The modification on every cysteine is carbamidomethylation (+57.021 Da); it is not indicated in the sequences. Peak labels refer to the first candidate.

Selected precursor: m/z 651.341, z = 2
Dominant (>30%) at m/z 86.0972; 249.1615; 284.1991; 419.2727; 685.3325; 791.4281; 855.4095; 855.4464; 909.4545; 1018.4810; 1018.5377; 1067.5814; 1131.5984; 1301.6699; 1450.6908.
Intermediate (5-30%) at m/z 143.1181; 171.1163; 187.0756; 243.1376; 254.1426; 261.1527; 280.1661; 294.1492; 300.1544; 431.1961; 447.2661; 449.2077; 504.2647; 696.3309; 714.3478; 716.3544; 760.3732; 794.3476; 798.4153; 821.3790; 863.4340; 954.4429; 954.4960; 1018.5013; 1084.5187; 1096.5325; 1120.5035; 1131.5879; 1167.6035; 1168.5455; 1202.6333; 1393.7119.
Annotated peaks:
- 855.4464: y7
- 284.1991: b3
- 86.0972: immonium L/I
- 685.3325: y5
- 419.2727: a4
- 449.2077: YGID internal
- 294.1492: y2
- 1131.5879: y9
- 798.4153: y6
- 143.1181: a2
- 171.1163: b2
- 1018.5013: y8
- 447.2661: b4
- 1202.6333: y10
Assignment: VALYGIDYLM(ox)K
ID confidence: 0.99
Modified residues: oxidation on M10 | Explained intensity: 35% | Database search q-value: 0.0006 | Source protein: Formate acetyltransferase 1 (pflB, P09373) | Organism: Escherichia coli | Precursor neutral mass: 1300.667 Da | Order not shown by the fragments: D7-L9, M10-K11

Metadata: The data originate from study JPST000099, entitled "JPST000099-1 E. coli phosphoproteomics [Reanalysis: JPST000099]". Sample origin: Escherichia coli. The sample: extract: phosphopeptide enrichment. For digestion, trypsin was used. MS instrument: TripleTOF 5600.